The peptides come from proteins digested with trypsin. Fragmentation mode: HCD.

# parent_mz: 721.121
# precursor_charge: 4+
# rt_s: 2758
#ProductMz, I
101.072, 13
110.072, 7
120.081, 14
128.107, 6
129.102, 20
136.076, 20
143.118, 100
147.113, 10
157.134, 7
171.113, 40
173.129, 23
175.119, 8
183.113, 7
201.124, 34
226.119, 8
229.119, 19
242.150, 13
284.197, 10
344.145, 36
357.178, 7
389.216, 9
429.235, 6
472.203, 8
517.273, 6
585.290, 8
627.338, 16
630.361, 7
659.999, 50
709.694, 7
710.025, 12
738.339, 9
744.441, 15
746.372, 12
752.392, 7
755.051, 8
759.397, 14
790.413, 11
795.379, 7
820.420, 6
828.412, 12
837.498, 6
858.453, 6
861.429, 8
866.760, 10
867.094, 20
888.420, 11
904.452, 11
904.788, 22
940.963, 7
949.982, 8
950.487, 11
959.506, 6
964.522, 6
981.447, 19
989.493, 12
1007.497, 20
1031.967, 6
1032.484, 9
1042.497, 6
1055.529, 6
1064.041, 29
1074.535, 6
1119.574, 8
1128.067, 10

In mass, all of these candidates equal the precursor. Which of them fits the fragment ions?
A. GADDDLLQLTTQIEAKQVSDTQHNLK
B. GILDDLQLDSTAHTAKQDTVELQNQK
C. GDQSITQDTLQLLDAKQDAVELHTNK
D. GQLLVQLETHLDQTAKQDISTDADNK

(B)
Looking at matched b and y ions, we get 3 for A, 21 for B, 1 for C and 1 for D.

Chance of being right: 0.99
Assigned peaks: 143.12 (a2), 171.11 (b2), 344.15 (int(LDD)), 201.12 (int(TV)), 1064.04 (y19^2), 173.13 (int(TV-28)), 1007.50 (y18^2), 867.09 (y23^3 iso1), 129.10 (y1-18), 229.12 (int(LD)), 627.34 (b6), 759.40 (y6), 242.15 (int(LQ)), 101.07 (Imm-Q), 710.03 (y19^3 iso1), 828.41 (y22^3), 950.49 (y17^2 iso1), 904.45 (b17^2), 866.76 (y23^3), 147.11 (y1), 1128.07 (y20^2), 284.20 (b3), 389.22 (y3), 949.98 (y17^2), 472.20 (int(DDLQ)), 1119.57 (y20-17^2), 752.39 (y20^3), 110.07 (Imm-H), 940.96 (y17-18^2), 357.18 (int(DLQ)), 709.69 (y19^3), 183.11 (int(TV-18)), 630.36 (y5), 1055.53 (y19-17^2), 820.42 (y14^2), 1074.54 (y9), 517.27 (y4), 858.45 (y7), 959.51 (y8)